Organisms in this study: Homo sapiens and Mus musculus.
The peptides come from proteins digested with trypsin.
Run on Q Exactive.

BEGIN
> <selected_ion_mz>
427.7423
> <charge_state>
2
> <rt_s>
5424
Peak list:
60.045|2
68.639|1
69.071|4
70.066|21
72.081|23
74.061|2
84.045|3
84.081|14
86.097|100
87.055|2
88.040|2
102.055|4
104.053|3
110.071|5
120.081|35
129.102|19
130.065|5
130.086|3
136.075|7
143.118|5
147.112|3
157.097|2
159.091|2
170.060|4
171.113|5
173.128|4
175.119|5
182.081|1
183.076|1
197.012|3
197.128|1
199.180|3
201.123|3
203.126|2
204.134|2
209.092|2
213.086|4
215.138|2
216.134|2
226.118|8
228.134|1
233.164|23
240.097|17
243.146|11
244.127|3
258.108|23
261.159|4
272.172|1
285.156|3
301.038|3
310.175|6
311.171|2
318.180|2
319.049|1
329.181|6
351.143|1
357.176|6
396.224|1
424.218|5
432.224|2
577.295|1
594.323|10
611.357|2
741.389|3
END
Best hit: LFLGYNK
Confidence in the match: 0.40
Close rivals: IFGINKY (0.10); LFGINKY (0.10)
Measured neutral mass: 853.470 Da
Assignments (first sequence): 147.112 -> y1, 424.218 -> y3, 741.389 -> y6, 261.159 -> b2, 594.323 -> b5, 129.102 -> y1-H2O, 130.086 -> y1-NH3, 244.127 -> y2-NH3, 577.295 -> y5-NH3, 243.146 -> b2-H2O, 233.164 -> a2, 143.118 -> internal LG-CO, 171.113 -> internal LG, 318.180 -> internal FLG, 84.081 -> immonium K-NH3, 86.097 -> immonium L/I, 87.055 -> immonium N, 120.081 -> immonium F, 136.075 -> immonium Y